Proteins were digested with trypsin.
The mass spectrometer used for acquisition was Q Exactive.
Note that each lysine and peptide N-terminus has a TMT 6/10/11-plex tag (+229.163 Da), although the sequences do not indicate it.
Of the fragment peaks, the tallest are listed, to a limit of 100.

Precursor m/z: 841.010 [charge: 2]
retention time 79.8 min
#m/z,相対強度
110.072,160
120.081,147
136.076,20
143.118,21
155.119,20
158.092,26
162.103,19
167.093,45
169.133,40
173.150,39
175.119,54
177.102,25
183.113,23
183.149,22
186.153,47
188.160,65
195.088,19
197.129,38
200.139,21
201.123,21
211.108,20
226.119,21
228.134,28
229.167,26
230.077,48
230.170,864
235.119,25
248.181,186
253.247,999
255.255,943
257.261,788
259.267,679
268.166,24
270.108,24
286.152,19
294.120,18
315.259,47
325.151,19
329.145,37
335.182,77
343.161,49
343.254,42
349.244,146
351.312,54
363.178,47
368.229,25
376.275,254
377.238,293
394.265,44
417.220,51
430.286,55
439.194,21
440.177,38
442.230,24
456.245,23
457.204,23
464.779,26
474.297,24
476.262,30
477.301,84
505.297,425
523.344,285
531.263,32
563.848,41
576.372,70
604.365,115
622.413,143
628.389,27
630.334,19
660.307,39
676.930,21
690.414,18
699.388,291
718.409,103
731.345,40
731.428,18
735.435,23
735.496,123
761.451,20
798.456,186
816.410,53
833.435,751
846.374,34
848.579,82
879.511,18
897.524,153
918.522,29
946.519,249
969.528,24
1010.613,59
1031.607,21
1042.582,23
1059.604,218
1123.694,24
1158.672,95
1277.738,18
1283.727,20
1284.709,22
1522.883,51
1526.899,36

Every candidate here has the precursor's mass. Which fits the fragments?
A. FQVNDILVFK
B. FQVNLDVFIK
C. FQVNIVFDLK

Answer: A
b and y ions matched: 13 for A, 7 for B and 5 for C.

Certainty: very high
Fragment assignments:
  376.28 y1
  523.34 y2
  622.41 y3
  735.50 y4
  848.58 y5
  377.24 b1
  505.30 b2
  604.37 b3
  718.41 b4
  833.44 b5
  946.52 b6
  1059.60 b7
  1158.67 b8
  816.41 b5-NH3
  1042.58 b7-NH3
  349.24 a1
  477.30 a2
  576.37 a3
  690.41 a4
  918.52 a6
  1031.61 a7
  329.15 int. VND
  343.16 int. NDI
  442.23 int. VNDI
  456.25 int. NDIL
  457.20 int. QVND
  120.08 imm. F
  230.17 intact tag